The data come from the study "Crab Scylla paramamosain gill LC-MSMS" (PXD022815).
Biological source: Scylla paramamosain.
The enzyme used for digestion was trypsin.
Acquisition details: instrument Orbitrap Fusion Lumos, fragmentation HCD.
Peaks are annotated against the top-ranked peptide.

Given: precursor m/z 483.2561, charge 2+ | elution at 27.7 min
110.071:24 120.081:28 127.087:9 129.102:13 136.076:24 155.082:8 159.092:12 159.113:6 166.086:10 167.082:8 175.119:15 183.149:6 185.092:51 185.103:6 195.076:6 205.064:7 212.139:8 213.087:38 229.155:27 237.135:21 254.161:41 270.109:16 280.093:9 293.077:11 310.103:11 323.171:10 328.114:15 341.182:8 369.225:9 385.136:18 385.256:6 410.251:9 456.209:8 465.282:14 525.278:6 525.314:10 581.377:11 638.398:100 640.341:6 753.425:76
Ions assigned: [(229.155, "y2 +PL"), (385.256, "y3 +R"), (581.377, "y5 +VP"), (638.398, "y6 +G"), (753.425, "y7 +D"), (213.087, "b2 +DP"), (328.114, "b3 +D"), (385.136, "b4 +G"), (465.282, "y4-NH3"), (195.076, "b2-H2O"), (310.103, "b3-H2O"), (185.092, "a2"), (254.161, "internal PR"), (270.109, "internal PDG"), (410.251, "internal GVPR")]
Top hit: DPDGVPRPL
Assignment confidence: 99%
Other contenders: none found
Chemical formula: C42H68N12O14
Calculated mass: 964.4978 Da
Share of listed intensity explained: 61%
Cleavages seen: 5 of 8
Specificity: one end was not made by the enzyme
Order not shown by the fragments: D1-P2, V5-P6, P8-L9